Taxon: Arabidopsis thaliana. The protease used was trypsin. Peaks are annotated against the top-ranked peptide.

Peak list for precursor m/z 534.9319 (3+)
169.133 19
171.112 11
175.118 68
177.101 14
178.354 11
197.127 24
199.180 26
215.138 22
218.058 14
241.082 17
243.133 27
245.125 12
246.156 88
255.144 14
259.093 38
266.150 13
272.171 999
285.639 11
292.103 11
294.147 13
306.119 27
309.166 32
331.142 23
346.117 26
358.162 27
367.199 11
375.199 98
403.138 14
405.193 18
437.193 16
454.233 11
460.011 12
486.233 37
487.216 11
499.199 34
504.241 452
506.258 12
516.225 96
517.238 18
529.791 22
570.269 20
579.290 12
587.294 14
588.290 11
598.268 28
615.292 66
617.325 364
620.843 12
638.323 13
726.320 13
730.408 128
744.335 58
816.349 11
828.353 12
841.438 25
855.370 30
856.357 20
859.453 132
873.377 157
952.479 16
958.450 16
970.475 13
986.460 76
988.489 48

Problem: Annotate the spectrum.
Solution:
y1 +R	175.118
y2 +A	246.156
y3 +E	375.199
y4 +E	504.241
y5 +I	617.325
y5^2+	309.166
y6 +L	730.408
y7 +E	859.453
y8 +E	988.489
b2 +LG	171.112
b3 +C(+57.02)	331.142
b5 +GQ	516.225
b6 +V	615.292
b7 +E	744.335
b8 +E	873.377
b9 +L	986.460
y4-H2O	486.233
y4-NH3	487.216
y7-H2O	841.438
y8-H2O	970.475
b5-NH3	499.199
b6-NH3	598.268
b7-H2O	726.320
b8-H2O	855.370
b8-NH3	856.357
a6	587.294
EL-CO internal	215.138
GC(+57.02) internal	218.058
EE-H2O internal	241.082
EL internal	243.133
EE internal	259.093
C(+57.02)GQ internal	346.117
VEE internal	358.162
GC(+57.02)GQ internal	403.138

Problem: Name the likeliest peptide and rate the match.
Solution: LGC(+57.02)GQVEELIEEAR
Certainty: confident
Not ruled out: none found

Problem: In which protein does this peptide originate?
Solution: Probable NADH dehydrogenase [ubiquinone] 1 alpha subcomplex subunit 5, mitochondrial (At5g52840, Q9FLX7), residues 81 to 94; it is shared, with other genes numbering 1.

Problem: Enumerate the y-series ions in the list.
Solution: y1, y2, y3, y4, y5, y6, y7 and y8.

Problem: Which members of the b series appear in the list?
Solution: b2, b3, b5, b6, b7, b8 and b9.

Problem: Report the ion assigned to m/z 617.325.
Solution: m/z 617.325 is labelled y5, which refers to the last 5 residues (IEEAR), charge 1+.